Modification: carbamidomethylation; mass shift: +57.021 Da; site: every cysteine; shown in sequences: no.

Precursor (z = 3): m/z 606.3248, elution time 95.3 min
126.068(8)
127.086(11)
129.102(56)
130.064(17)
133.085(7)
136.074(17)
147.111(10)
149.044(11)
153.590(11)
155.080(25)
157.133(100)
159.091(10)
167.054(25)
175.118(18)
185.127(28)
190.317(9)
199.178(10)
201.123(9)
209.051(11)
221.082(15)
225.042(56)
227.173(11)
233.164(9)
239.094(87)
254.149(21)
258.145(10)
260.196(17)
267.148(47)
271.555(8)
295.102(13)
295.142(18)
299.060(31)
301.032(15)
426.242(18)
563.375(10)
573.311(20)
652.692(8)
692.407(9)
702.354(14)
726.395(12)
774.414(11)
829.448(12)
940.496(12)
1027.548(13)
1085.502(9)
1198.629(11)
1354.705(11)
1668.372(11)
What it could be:
- FFAPGVETYIELFRK	0.90
Modifications: none | Calculated monoisotopic mass: 1815.9560 Da | Precursor mass error: -1.9 ppm | Explained intensity: 22% | Cleavages seen: 7 of 14 | From protein: Glycosyltransferase 2-like domain-containing protein (NITMOv2_3506, A0A0K2GG16) | Residues: 146-160 | Order not fixed by the main ion series: G5-V6, E7-I10, L12-R14
Matched peaks: 129.10 = y1-H2O | 136.07 = immonium Y | 147.11 = y1 | 267.15 = a2 | 295.14 = b2 | 563.38 = y4 | 692.41 = y5 | 726.40 = y12^2 | 1198.63 = y9 | 1354.71 = y11

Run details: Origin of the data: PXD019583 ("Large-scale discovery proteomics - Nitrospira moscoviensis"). Source species: Nitrospira moscoviensis. Experimental condition: run type: fraction series; strain: M-1; genome: NZ_CP011801.1; material: cells; medium: NOB mineral salts medium with nitrite; setting: membrane bioreactor, steady state; extract: soluble protein fraction, high pH reversed-phase fractionated; fraction: high pH fraction 8. The protease here was trypsin. Instrument | Q Exactive.